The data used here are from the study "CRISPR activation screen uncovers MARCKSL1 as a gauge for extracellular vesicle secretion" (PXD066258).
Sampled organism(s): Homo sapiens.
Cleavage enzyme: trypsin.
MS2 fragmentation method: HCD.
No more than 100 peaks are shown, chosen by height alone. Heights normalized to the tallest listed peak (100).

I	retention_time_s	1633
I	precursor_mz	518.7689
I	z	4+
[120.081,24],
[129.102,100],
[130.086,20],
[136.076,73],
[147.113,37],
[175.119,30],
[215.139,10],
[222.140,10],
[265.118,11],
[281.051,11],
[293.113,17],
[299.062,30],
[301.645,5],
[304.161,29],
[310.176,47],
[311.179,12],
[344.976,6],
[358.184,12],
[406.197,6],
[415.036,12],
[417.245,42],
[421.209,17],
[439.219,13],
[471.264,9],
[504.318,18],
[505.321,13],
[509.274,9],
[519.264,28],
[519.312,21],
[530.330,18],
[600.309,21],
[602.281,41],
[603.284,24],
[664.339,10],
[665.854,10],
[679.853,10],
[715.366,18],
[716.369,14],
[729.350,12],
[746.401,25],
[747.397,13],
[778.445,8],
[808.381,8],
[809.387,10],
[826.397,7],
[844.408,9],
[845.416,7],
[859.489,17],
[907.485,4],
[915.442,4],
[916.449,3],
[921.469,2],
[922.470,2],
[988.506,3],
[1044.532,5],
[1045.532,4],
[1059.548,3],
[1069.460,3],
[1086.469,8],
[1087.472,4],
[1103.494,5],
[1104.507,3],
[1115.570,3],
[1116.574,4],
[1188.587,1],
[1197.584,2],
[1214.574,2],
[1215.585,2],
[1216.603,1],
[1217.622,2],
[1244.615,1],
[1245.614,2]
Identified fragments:
y1	147.113
y2	310.176
y3	439.219
y4	602.281
y4 2+	301.645
y5	715.366
y5 2+	358.184
y6	844.408
y7	915.442
b10	1044.532
y1-H2O	129.102
y1-NH3	130.086
y3-H2O	421.209
y6-H2O	826.397
int. ELY	406.197
immonium Y	136.076
y2 M+1	311.179
y4 M+1	603.284
y5 M+1	716.369
y6 M+1	845.416
y7 M+1	916.449
b10 M+1	1045.532
Proposed peptide: IGSKENTKEGLAELYEYK - 0.99
Modified residues: none
Chemical formula: C92H146N22O32
Error: -0.4 ppm
Explained intensity: 47%
Bond coverage: 8 of 17
From protein: Cytoskeleton-associated protein 5 (CKAP5, Q14008)
Position in protein: 1840-1857
Organism: Homo sapiens
Measured neutral mass: 2071.046 Da